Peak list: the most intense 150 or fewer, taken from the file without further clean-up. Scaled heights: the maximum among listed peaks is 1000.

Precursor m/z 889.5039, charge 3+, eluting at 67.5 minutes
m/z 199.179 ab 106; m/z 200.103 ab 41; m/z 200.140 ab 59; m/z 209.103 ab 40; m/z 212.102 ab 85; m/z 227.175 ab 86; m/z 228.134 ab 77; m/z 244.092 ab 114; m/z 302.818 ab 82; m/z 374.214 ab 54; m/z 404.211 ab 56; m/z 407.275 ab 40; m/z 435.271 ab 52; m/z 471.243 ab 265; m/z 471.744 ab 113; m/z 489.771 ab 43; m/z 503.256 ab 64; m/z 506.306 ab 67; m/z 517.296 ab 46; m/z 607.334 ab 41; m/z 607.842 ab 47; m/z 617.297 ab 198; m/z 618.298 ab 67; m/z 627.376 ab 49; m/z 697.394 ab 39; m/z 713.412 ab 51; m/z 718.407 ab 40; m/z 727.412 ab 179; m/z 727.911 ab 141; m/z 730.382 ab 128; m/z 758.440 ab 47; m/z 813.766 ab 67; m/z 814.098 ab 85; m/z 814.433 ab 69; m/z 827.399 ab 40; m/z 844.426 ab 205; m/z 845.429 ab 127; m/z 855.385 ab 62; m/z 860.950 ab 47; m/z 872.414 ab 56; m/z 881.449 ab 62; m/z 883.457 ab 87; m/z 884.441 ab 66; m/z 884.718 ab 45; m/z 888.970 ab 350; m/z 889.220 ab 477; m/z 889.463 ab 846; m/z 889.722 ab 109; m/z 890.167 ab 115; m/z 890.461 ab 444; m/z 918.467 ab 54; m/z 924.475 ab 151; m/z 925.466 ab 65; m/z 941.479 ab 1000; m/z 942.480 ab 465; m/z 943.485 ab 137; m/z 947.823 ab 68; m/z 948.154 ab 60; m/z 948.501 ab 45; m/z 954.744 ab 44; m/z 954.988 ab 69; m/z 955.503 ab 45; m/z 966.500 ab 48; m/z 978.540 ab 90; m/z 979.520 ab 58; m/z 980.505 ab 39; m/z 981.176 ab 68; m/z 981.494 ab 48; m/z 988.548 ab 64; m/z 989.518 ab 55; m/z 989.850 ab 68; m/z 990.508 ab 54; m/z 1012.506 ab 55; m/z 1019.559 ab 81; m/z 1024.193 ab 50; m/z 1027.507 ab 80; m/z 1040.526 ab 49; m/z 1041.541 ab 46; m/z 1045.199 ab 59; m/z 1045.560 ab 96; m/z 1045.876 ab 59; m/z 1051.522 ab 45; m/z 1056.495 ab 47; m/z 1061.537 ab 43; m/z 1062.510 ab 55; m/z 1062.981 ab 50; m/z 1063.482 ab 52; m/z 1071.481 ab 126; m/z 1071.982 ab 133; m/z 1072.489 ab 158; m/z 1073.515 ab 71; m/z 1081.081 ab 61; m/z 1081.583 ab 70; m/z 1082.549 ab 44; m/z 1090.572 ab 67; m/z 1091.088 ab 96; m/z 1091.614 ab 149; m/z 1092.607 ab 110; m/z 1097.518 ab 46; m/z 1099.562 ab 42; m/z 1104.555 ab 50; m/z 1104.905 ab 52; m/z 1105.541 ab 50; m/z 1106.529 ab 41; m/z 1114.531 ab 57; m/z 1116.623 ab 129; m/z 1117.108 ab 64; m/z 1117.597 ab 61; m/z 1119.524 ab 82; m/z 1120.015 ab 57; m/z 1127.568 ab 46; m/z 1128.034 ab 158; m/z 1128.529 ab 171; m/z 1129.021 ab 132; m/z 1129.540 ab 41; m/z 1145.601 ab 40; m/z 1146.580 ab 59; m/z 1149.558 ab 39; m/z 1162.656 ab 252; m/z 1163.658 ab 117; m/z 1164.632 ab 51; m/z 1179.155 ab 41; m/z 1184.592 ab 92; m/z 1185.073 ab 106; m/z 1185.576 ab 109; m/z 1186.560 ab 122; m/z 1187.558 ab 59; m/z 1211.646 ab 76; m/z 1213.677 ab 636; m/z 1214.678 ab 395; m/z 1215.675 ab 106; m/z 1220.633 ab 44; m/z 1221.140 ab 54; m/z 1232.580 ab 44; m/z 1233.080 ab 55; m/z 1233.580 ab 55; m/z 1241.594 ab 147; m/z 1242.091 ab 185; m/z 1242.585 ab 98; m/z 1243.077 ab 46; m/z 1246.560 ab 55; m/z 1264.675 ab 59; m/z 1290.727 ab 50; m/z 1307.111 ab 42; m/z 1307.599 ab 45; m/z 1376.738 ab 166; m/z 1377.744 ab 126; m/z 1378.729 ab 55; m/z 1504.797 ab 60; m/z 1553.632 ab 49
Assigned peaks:
mz,ion
199.179,a2
227.175,b2
404.211,y4
407.275,a4
435.271,b4
489.771,b10++
506.306,b5
517.296,y5
607.334,y12++
718.407,b14-H2O++
727.412,b14++
727.911,b14++ isotope
758.440,y7
978.540,b10
1081.081,y21++
1081.583,y21++ isotope
1091.614,b11
1116.623,y11
1162.656,b12
1163.658,b12 isotope
1211.646,y24-H2O++
1213.677,y12
1214.678,y12 isotope
1215.675,y12 2nd isotope
1376.738,y13
1377.744,y13 isotope
Peptide candidates:
1) LIAHAGSLTNLAKYPASTVQILGAEK (confidence 90%)
Calculated monoisotopic mass: 2665.4803 Da
Matched intensity: 21%
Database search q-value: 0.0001
Species: Mus musculus
Order not shown by the fragments: A3-H4, G6-N10, A16-V19, Q20-I21, G23-K26

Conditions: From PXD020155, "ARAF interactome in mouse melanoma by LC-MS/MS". Species: Mus musculus. Experimental condition: strain: NRAS-mutated mouse melanoma cells; material: cultured melanoma cells; medium: HAM F-12 with 10% fetal bovine serum; extract: anti-ARAF immunoprecipitation, on-bead tryptic digest. Digestion protease: trypsin. Precursors were fragmented using HCD; instrument: Q Exactive HF-X.